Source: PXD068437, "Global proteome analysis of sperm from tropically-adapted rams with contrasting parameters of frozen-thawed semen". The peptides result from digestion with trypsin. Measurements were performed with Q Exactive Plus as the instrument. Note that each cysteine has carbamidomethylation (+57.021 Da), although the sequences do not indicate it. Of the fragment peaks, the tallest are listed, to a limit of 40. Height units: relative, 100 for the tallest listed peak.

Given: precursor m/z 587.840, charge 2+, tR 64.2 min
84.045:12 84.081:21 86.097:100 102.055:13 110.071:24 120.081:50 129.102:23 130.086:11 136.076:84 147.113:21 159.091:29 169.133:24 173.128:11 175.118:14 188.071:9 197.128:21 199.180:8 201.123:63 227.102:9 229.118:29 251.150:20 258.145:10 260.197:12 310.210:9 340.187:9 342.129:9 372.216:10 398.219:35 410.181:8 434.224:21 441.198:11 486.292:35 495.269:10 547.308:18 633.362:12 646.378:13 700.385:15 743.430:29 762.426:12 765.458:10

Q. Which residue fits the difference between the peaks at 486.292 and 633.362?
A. Taking the difference yields 147.070, in agreement with phenylalanine (F), residue mass 147.068.

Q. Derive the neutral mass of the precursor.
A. Result 1173.665 Da; calc: (m/z − 1.00728) × 2.

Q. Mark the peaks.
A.
| m/z | ion |
|---|---|
| 84.045 | immonium E-H2O |
| 84.081 | immonium K-NH3 |
| 86.097 | immonium L/I |
| 102.055 | immonium E |
| 120.081 | immonium F |
| 129.102 | y1-H2O |
| 130.086 | y1-NH3 |
| 147.113 | y1 |
| 201.123 | a2 |
| 229.118 | b2 |
| 260.197 | y2 |
| 340.187 | internal PEL |
| 372.216 | y3-NH3 |
| 486.292 | y4 |
| 633.362 | y5 |

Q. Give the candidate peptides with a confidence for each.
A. VESILFPELK
Posterior probability: 99%
Other possibilities: -
Likely also present: IHFPLATYAPVISAEK [z=3] - b2 251.150, b3 398.219, y4 434.224, b4 495.269, y5 547.308, y6 646.378, y7 743.430